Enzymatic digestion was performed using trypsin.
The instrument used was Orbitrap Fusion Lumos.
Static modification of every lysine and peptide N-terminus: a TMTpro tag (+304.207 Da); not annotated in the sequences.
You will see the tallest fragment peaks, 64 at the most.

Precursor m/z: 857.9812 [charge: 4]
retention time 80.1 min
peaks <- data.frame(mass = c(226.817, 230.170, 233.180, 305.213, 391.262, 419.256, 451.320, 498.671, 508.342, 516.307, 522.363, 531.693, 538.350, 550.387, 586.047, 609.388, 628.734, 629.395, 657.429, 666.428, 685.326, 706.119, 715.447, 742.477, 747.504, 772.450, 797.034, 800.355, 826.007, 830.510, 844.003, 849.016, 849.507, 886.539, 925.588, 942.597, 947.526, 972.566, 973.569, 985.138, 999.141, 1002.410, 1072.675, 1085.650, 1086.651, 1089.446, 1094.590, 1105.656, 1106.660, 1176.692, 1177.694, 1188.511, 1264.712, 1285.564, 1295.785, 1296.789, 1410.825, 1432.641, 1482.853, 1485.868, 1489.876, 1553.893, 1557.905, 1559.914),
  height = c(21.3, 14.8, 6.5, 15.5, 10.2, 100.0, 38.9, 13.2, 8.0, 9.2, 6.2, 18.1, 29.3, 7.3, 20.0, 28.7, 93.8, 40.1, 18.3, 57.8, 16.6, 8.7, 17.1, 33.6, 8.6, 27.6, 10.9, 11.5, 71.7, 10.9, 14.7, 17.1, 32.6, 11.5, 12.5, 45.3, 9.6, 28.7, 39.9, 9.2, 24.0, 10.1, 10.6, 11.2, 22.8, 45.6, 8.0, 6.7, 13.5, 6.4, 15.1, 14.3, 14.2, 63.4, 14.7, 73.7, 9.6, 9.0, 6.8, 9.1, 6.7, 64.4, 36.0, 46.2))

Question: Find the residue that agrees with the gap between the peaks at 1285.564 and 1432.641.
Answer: That is a gap of 147.077, so it matches phenylalanine (F) (residue mass 147.068).

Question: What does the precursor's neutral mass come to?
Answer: Taking the proton mass 1.00728 off the m/z and then multiplying by 4 gives 3427.896 Da.

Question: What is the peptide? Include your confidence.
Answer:
1. KVKPQVYAGLFPVSSDDYEAFR	99%

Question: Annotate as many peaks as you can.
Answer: [(305.213, "tag ion"), (498.671, "b5^3+"), (531.693, "b6^3+"), (586.047, "b7^3+"), (628.734, "b9^3+"), (666.428, "b10^3+"), (685.326, "y5"), (715.447, "b11^3+"), (747.504, "b5^2+"), (797.034, "b6^2+"), (800.355, "y6"), (942.597, "b9^2+"), (999.141, "b10^2+"), (1002.410, "y8"), (1072.675, "b11^2+"), (1089.446, "y9"), (1188.511, "y10"), (1285.564, "y11"), (1432.641, "y12")]

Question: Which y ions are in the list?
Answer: y5, y6, y8, y9, y10, y11 and y12.

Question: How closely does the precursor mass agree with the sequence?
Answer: theoretical_mz=857.9813; error=-0.1 ppm.

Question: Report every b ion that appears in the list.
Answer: b5, b6, b7, b9, b10 and b11.